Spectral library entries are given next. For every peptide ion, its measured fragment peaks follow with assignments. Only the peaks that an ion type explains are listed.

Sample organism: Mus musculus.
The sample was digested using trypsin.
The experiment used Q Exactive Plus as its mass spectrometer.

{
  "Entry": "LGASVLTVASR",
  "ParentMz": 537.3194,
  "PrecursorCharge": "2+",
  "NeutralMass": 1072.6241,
  "msms": {"86.097": [10000, "immonium L/I"], "646.386": [4426, "y6"], "533.303": [3108, "y5"], "171.112": [2551, "b2"], "832.487": [2104, "y8"], "101.071": [1565, "int(GA-CO)"], "960.545": [1565, "y10"], "745.459": [1261, "y7"], "175.118": [1135, "y1"], "197.128": [1131, "int(LT-H2O)"], "187.143": [1024, "int(LT-CO)"], "311.171": [978, "b4-H2O"], "432.257": [887, "y4"], "215.138": [862, "int(LT)"], "242.149": [834, "b3"], "903.518": [661, "y9"], "185.164": [599, "int(VL-CO)"], "201.122": [587, "int(TV)"], "329.180": [531, "b4"], "143.117": [502, "a2"], "333.187": [500, "y3"], "213.159": [411, "int(VL)"], "187.106": [396, "int(SV)"], "129.065": [240, "int(GA)"], "628.374": [239, "y6-H2O"], "410.238": [229, "b5-H2O"], "159.113": [221, "int(SV-CO)"], "315.165": [203, "int(GASV)"]}
}
ID confidence: high, 99%

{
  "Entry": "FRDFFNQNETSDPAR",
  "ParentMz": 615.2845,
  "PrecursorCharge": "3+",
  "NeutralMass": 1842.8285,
  "msms": {"343.208": [10000, "y3"], "175.119": [4329, "y1"], "646.312": [3939, "y6"], "545.267": [3203, "y5"], "827.382": [2847, "b6"], "713.340": [2804, "b5"], "566.277": [2423, "b4"], "889.396": [2268, "y8"], "775.349": [1991, "y7"], "685.347": [1928, "a5"], "538.274": [1049, "a4"], "326.181": [968, "y3-NH3"]}
}
ID confidence: high, 99%